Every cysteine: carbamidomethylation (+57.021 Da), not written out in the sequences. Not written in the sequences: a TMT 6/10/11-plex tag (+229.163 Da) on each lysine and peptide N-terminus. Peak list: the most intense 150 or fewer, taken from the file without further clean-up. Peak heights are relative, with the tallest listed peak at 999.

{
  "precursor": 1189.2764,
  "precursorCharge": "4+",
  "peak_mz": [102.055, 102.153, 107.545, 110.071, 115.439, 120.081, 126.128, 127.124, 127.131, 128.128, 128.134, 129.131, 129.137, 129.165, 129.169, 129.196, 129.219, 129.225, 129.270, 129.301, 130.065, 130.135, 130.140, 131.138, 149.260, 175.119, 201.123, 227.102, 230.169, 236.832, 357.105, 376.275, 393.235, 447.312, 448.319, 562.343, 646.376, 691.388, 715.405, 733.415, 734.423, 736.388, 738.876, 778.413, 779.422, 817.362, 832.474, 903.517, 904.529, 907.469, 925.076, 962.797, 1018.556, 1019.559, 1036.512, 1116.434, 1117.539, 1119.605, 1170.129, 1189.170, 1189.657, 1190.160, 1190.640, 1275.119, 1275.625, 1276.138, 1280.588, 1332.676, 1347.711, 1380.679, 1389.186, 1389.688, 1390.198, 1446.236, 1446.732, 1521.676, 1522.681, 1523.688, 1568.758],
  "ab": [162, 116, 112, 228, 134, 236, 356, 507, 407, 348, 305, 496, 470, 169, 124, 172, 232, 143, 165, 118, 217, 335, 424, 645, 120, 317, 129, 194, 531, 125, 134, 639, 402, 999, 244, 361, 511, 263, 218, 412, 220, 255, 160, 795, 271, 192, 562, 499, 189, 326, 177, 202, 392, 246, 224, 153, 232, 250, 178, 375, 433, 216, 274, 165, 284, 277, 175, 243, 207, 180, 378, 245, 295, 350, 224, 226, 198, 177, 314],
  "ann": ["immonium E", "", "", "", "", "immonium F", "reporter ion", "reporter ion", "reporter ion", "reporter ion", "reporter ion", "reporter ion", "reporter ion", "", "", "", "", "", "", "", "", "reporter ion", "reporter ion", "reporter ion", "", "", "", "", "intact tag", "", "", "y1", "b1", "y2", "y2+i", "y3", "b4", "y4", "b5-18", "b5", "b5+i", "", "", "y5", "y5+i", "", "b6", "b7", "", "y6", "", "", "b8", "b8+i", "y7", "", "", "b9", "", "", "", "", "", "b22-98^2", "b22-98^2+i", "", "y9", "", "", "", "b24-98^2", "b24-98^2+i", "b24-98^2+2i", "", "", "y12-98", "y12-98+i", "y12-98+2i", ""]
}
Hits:
1) YGPVSVADTTGS[Phospho]GAADAKDDDDIDLFGS[Phospho]DDEEESEDAK | 60%
2) YGPVSVADTT[Phospho]GSGAADAKDDDDIDLFGS[Phospho]DDEEESEDAK | 20%
3) YGPVSVADTT[Phospho]GS[Phospho]GAADAKDDDDIDLFGSDDEEESEDAK | 5%
Positional isomers that this scan does not fully resolve.
Precursor neutral mass: 4753.076 Da

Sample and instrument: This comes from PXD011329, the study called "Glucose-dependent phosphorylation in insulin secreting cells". Taxon: Rattus norvegicus. Sample conditions: strain: INS-1E; material: cell lysate; medium: Krebs-Ringer bicarbonate HEPES buffer; extract: TiO2 phosphopeptide-enriched; multiplexed conditions: high glucose 16.7 mM and low glucose 2.5 mM at 5, 30 and 60 min. Digestion of the proteins employed trypsin. Data acquired on LTQ Orbitrap Elite.